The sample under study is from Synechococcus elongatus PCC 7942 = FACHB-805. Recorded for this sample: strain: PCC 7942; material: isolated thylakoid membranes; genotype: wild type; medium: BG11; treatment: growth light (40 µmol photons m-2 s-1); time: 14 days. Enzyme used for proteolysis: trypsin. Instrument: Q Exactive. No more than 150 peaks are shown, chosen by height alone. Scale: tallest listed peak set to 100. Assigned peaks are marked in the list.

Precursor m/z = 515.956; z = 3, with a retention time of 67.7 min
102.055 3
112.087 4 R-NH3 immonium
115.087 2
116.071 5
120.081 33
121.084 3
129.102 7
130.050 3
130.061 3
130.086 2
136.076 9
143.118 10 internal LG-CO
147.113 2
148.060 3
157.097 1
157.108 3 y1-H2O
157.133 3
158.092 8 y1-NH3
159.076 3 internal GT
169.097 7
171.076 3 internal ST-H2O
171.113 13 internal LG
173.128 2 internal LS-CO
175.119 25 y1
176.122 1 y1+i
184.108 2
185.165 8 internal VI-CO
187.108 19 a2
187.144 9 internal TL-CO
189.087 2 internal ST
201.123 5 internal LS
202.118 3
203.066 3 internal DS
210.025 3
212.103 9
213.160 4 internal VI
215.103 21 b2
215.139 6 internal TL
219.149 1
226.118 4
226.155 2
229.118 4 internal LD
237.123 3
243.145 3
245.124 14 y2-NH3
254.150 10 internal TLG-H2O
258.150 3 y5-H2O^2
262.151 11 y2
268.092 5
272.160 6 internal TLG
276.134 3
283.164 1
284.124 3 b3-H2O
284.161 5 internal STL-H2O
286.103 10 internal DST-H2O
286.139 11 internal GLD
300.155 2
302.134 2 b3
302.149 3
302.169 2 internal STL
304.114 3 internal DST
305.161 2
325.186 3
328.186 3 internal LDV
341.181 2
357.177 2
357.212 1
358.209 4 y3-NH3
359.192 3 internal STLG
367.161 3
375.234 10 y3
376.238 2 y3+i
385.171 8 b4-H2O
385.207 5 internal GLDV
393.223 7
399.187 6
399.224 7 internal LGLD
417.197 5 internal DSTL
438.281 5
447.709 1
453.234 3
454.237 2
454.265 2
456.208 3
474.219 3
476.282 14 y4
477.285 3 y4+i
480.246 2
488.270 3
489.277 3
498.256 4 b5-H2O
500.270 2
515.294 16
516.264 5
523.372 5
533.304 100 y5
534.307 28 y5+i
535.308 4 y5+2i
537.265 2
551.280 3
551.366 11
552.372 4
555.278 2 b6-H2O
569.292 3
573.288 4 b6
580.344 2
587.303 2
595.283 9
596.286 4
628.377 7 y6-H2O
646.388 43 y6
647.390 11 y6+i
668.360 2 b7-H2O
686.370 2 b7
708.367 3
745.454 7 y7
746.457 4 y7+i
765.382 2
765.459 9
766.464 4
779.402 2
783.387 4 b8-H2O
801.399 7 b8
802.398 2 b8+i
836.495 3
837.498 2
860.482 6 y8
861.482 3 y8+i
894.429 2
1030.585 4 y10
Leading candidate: VDSTLGLDVIGTLSR (secure, 99%)
Formula: C66H116N18O24
Share of listed intensity explained: 66%
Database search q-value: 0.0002
Species: Synechococcus elongatus
Precursor neutral mass: 1544.846 Da
Stretches of unproven order: V1-D2, T4-L5